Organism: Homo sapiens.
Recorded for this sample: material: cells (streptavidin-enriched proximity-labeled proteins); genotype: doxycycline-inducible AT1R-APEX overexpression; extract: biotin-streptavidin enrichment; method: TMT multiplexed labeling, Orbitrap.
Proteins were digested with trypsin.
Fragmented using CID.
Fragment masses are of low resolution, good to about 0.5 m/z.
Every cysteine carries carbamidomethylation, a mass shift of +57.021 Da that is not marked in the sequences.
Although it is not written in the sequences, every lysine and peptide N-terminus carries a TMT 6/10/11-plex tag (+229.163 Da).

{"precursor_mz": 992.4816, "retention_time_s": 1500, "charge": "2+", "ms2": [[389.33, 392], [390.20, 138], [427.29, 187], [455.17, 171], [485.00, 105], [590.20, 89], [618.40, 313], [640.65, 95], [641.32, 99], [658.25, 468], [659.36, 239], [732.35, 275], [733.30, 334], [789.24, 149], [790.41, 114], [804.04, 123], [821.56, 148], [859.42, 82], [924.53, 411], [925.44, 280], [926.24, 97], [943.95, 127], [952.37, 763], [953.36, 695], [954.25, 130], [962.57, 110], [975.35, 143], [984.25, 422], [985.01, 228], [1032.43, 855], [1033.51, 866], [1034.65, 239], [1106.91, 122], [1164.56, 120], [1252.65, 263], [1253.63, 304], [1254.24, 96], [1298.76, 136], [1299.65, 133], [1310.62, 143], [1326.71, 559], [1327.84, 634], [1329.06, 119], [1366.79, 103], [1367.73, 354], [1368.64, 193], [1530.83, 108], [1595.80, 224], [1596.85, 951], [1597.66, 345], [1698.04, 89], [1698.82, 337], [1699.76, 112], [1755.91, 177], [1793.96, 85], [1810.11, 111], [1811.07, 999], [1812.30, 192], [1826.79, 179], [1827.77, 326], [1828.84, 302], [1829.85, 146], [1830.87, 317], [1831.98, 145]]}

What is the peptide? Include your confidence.
GPAYNGYPGGYPGDVDR
How sure: 99%

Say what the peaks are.
1032.43 [y10] | 952.37 [b7] | 1326.71 [b11] | 658.25 [y6] | 924.53 [a7] | 389.33 [y3] | 618.40 [b4] | 732.35 [b5] | 1252.65 [y12] | 659.36 [y6 13C] | 1595.80 [b14] | 427.29 [a3] | 455.17 [b3] | 789.24 [b6] | 821.56 [y7] | 390.20 [y3 13C] | 1366.79 [y13] | 641.32 [y6-NH3]

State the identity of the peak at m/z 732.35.
Identity of m/z 732.35: b5 - the first 5 residues (GPAYN), charge 1+.

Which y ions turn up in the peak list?
y3, y6, y7, y10, y12 and y13.

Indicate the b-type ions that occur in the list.
b3, b4, b5, b6, b7, b11 and b14.

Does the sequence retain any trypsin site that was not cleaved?
It has none.